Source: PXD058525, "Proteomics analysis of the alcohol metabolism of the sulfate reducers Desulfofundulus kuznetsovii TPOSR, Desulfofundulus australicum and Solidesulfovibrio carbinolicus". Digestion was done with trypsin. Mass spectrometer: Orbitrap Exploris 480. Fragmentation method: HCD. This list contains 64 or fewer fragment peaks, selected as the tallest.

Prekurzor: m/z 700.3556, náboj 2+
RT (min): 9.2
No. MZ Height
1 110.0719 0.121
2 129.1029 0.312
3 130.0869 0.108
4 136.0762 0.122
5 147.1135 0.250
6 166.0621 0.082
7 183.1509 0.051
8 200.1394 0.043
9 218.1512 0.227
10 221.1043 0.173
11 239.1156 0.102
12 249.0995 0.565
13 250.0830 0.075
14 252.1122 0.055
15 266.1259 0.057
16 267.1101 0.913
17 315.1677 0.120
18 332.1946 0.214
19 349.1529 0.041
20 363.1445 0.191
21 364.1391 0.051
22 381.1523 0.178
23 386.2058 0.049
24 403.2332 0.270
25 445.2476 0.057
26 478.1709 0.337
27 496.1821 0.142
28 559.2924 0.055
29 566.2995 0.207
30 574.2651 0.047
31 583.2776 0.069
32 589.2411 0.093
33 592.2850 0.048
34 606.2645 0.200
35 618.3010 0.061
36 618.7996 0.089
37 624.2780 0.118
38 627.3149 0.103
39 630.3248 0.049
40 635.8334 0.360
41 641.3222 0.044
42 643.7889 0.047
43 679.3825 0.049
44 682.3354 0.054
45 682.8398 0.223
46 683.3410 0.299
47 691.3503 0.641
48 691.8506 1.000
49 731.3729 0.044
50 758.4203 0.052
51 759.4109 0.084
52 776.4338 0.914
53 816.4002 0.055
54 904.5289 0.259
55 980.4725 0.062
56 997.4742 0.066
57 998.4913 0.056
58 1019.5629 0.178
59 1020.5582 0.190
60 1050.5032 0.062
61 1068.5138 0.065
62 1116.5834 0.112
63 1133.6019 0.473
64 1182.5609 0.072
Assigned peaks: y1 +K (147.1135), y2 +A (218.1512), y3 +N (332.1946), y4 +A (403.2332), y5 +Y (566.2995), y6 +L (679.3825), y7 +P (776.4338), y8 +K (904.5289), y9 +D (1019.5629), y10 +N (1133.6019), y11++ +H (635.8334), b2 +EH (267.1101), b3 +N (381.1523), b4 +D (496.1821), b5 +K (624.2780), b8 +PLY (997.4742), b9 +A (1068.5138), b10 +N (1182.5609), y1-H2O (129.1029), y1-NH3 (130.0869), y2-H2O (200.1394), y3-NH3 (315.1677), y4-NH3 (386.2058), y7-NH3 (759.4109), y10-NH3 (1116.5834), y11-NH3++ (627.3149), b2-H2O (249.0995), b3-H2O (363.1445), b4-H2O (478.1709), b5-H2O (606.2645), b7-H2O (816.4002), b9-H2O (1050.5032), b11-H2O++ (618.3010), a2 (239.1156), precursor-H2O++ (691.3503), int(HN) (252.1122), int(YAN) (349.1529), int(PLYA) (445.2476), int(PLYAN) (559.2924), int(PLYANA) (630.3248), H immonium (110.0719), Y immonium (136.0762), b11-H2O++ iso1 (618.7996), precursor-H2O++ iso1 (691.8506), y9 iso1 (1020.5582)
Best hit: EHNDKPLYANAK
Assignment confidence: firm
PTMs: none
Molecular formula: C61H94N18O20
Calculated mass: 1398.6892 Da
Precursor mass error: +5.3 ppm
Intensity explained: 86%
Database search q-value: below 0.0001
Protein match: Biotin attachment protein (C3Y92_14700, A0A4P6HNQ0)
Measured neutral mass: 1398.697 Da